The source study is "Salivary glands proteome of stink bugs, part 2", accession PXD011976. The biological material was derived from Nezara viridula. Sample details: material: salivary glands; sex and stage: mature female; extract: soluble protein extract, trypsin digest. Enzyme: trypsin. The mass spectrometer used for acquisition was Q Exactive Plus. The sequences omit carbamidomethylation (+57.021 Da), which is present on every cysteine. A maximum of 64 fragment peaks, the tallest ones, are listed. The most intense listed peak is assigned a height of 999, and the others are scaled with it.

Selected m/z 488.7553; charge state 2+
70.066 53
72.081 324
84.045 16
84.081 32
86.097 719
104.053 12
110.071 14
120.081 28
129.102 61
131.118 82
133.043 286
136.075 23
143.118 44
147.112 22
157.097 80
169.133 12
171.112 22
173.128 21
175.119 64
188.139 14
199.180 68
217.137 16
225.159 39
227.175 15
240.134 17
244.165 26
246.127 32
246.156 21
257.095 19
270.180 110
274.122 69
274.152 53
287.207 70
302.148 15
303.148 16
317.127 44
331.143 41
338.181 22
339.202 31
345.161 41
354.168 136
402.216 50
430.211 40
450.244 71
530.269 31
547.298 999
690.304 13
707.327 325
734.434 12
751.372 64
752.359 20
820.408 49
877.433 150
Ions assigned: 175.119 is y1+; 246.156 is y2+; 450.244 is y4+; 547.298 is y5+; 274.152 is y5++; 707.327 is y6+; 354.168 is y6++; 820.408 is y7+; 877.433 is y8+; 157.097 is b2+; 270.180 is b3+; 430.211 is b4+; 530.269 is y5-NH3+; 690.304 is y6-NH3+; 129.102 is a2+; 402.216 is a4+; 143.118 is internal GL-CO; 171.112 is internal GL; 246.127 is internal LC-CO; 274.122 is internal LC; 302.148 is internal PGF; 331.143 is internal GLC; 70.066 is immonium P; 72.081 is immonium V; 86.097 is immonium L/I; 120.081 is immonium F; 133.043 is immonium C(cam)
Rank 1: VGLCPGFAR
Confidence in the match: 99%
PTMs: only the fixed ones
Calculated mass: 975.4960 Da
Backbone bonds with an ion: 7 of 8
Source protein: 60S ribosomal protein L13 (NEZAVI_LOCUS3535, A0A9P0E5P8)
Taxon: Nezara viridula
Measured neutral mass: 975.496 Da